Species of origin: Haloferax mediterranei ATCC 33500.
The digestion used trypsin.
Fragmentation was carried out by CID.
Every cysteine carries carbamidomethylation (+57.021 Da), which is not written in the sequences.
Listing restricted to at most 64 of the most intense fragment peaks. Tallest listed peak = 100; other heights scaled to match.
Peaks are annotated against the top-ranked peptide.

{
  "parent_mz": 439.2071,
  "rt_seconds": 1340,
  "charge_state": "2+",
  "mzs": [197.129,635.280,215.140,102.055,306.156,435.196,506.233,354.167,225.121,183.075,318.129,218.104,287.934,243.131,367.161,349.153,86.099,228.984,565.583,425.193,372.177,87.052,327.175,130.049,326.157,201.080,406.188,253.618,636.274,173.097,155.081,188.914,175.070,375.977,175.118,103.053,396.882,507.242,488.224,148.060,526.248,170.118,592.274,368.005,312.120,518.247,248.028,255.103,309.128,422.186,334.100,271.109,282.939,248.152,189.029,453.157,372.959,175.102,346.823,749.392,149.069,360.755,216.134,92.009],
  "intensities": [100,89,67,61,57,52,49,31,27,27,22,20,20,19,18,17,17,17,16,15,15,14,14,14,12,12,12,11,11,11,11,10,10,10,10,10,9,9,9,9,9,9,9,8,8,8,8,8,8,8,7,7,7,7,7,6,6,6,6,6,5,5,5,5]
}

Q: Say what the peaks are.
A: 175.118 [y1 +R]; 306.156 [y2 +M]; 435.196 [y3 +E]; 506.233 [y4 +A]; 253.618 [y4(2+)]; 635.280 [y5 +E]; 243.131 [b2 +EI]; 372.177 [b3 +E]; 488.224 [y4-H2O]; 225.121 [b2-H2O]; 354.167 [b3-H2O]; 425.193 [b4-H2O]; 102.055 [a1]; 215.140 [a2]; 86.099 [L/I immonium]

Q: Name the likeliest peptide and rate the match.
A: EIEAEMR (prob. 0.99)

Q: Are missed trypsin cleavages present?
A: No, none.

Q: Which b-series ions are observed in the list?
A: b2 and b3.